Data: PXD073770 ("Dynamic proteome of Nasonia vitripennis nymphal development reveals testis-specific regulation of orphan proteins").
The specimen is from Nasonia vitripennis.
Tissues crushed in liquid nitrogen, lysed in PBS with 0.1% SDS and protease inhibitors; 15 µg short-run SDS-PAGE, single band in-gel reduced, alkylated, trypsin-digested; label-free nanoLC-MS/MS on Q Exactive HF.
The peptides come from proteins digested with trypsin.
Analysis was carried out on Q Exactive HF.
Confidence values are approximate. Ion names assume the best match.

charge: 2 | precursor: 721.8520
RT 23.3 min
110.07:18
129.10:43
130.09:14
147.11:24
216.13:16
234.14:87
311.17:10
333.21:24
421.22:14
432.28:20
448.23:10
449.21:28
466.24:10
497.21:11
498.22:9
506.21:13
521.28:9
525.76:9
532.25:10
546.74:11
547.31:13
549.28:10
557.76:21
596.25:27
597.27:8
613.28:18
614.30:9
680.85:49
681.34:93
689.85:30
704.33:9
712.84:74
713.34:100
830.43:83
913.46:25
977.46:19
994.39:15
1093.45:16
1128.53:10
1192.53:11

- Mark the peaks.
  y1	147.11
y2	234.14
y3	333.21
y4	432.28
y5	547.31
y8	830.43
y9	977.46
y10++	557.76
b4	466.24
b5	613.28
b9++	506.21
y1-H2O	129.10
y1-NH3	130.09
y2-H2O	216.13
y9-CH4SO	913.46
y10-CH4SO++	525.76
b3-H2O	311.17
b4-H2O	448.23
b4-NH3	449.21
b5-CH4SO	549.28
b5-NH3	596.25
b9-NH3	994.39
b9-H2O++	497.21
b10-NH3	1093.45
b10-H2O++	546.74
b11-NH3	1192.53
p-CH4SO++	689.85
p-H2O++	712.84
p-NH3++	713.34
int(PADDV)	498.22
imm H	110.07

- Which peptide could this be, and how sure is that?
  QSLHM(ox)PADDVVSK
P(correct): 0.99